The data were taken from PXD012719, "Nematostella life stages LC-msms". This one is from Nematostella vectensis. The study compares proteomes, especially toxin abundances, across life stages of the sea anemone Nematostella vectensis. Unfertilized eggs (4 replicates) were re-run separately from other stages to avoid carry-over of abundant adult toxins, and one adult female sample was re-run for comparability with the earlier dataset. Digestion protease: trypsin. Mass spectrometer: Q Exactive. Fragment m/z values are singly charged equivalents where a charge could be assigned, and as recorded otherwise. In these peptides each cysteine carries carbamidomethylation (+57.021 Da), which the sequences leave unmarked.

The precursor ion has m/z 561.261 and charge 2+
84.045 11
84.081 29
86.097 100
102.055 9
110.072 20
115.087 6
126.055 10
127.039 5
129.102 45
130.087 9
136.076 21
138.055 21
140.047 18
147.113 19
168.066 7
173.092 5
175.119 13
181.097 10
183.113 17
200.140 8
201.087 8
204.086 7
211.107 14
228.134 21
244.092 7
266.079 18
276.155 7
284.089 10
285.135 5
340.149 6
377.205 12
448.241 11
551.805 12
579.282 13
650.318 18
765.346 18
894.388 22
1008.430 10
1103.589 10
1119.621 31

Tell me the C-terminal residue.
Residue: lysine (K).

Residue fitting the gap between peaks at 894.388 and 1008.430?
The two peaks differ by 114.042; this matches asparagine (N), residue mass 114.043.

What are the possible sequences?
LNEDAMATEK
Match confidence: 99%
Alternative assignments: none found

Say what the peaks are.
147.113 [y1 +K], 276.155 [y2 +E], 377.205 [y3 +T], 448.241 [y4 +A], 579.282 [y5 +M], 650.318 [y6 +A], 765.346 [y7 +D], 894.388 [y8 +E], 1008.430 [y9 +N], 228.134 [b2 +LN], 129.102 [y1-H2O], 130.087 [y1-NH3], 211.107 [b2-NH3], 340.149 [b3-NH3], 200.140 [a2], 173.092 [internal AT], 244.092 [internal NE], 84.045 [imm. E-H2O], 84.081 [imm. K-NH3], 86.097 [imm. L/I], 102.055 [imm. E]

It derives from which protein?
Transaldolase (NEMVEDRAFT_v1g177058, A7RF51), residues 288 to 297.

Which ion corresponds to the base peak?
Assignment for m/z 86.097: imm. L/I, i.e. the immonium ion of leucine or isoleucine.